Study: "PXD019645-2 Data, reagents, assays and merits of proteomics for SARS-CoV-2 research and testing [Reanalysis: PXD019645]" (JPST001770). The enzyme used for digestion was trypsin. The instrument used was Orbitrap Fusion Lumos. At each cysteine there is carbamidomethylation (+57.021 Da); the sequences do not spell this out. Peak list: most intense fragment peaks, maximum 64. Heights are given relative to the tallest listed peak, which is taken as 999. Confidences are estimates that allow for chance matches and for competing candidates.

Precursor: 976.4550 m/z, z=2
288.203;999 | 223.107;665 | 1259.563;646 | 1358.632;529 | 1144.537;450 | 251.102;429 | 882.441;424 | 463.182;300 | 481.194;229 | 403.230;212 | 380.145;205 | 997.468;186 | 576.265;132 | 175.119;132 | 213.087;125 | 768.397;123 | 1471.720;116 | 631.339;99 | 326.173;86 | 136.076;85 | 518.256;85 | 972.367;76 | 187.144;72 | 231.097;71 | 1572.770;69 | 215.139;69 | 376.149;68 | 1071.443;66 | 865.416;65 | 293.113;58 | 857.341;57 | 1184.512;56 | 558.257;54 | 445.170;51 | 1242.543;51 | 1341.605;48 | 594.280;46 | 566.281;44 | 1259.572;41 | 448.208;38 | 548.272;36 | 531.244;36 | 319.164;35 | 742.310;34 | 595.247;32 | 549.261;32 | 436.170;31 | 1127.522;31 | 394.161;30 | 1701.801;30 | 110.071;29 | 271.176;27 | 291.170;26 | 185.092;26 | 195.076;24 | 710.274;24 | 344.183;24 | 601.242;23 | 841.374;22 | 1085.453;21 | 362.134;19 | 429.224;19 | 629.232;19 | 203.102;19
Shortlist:
  SYETLVDFDNHLDDIR - 99%
Modified residues: none
Calculated mass: 1950.8959 Da
Observed mass: 1950.895 Da
Order not fixed by the main ion series: S1-Y2
Peak labels: y1 at 175.119 | y2 at 288.203 | y3 at 403.230 | y4 at 518.256 | y5 at 631.339 | y6 at 768.397 | y7 at 882.441 | y8 at 997.468 | y9 at 1144.537 | y10 at 1259.563 | y11 at 1358.632 | y12 at 1471.720 | y13 at 1572.770 | y14 at 1701.801 | b2 at 251.102 | b3 at 380.145 | b4 at 481.194 | b5 at 594.280 | b10 at 1184.512 | y2-NH3 at 271.176 | y7-NH3 at 865.416 | y10-NH3 at 1242.543 | y11-NH3 at 1341.605 | b3-H2O at 362.134 | b4-H2O at 463.182 | b5-H2O at 576.265 | a2 at 223.107 | a5 at 566.281 | int(TL-CO) at 187.144 | int(ET-CO) at 203.102 | int(ET-H2O) at 213.087 | int(TL) at 215.139 | int(ET) at 231.097 | int(YE) at 293.113 | int(ETL-H2O) at 326.173 | int(ETL) at 344.183 | int(YET-H2O) at 376.149 | int(YET) at 394.161 | Imm-H at 110.071 | Imm-Y at 136.076